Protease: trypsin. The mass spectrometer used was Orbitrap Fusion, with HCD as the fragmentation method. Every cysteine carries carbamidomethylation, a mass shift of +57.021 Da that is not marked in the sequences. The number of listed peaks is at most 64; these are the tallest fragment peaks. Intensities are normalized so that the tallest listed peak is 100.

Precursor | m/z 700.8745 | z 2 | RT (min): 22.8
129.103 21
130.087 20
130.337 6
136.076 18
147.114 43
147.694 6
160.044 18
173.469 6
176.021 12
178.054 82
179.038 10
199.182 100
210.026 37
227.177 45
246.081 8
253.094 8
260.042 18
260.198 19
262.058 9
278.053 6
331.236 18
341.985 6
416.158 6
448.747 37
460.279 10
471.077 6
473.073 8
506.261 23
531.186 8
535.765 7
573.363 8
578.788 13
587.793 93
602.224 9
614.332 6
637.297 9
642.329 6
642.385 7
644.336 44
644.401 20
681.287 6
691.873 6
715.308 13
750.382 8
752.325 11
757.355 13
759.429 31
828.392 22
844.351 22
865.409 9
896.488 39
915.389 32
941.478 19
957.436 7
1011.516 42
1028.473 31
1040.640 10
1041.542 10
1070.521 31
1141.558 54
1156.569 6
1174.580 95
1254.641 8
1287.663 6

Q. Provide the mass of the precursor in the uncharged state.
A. Computed: 1399.734 Da. Method: (m/z − 1.00728) × 2.

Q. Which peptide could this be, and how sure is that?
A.
1. IIYDHDALEAIK (99%)

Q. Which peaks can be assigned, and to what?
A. y1-18 at 129.103 | y1-17 at 130.087 | immonium Y at 136.076 | y1 at 147.114 | a2 at 199.182 | b2 at 227.177 | int. DH at 253.094 | y2 at 260.198 | y3 at 331.236 | int. YDH at 416.158 | y8^2 at 448.747 | y4 at 460.279 | y9^2 at 506.261 | int. YDHD at 531.186 | b9^2 at 535.765 | y5 at 573.363 | y10-18^2 at 578.788 | y10^2 at 587.793 | a5 at 614.332 | b5 at 642.329 | y11^2 at 644.336 | y6 at 644.401 | prec-18^2 at 691.873 | b6 at 757.355 | y7 at 759.429 | b7 at 828.392 | y8 at 896.488 | b8 at 941.478 | y9 at 1011.516 | b9 at 1070.521 | b10 at 1141.558 | y10-18 at 1156.569 | y10 at 1174.580 | b11 at 1254.641 | y11 at 1287.663

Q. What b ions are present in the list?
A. b2, b5, b6, b7, b8, b9, b10 and b11.

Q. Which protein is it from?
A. Chaperonin GroEL (groEL, Q1PXW0, Kuenenia stuttgartiensis), residues 48 to 59; the same sequence is also encoded elsewhere (other genes: 1).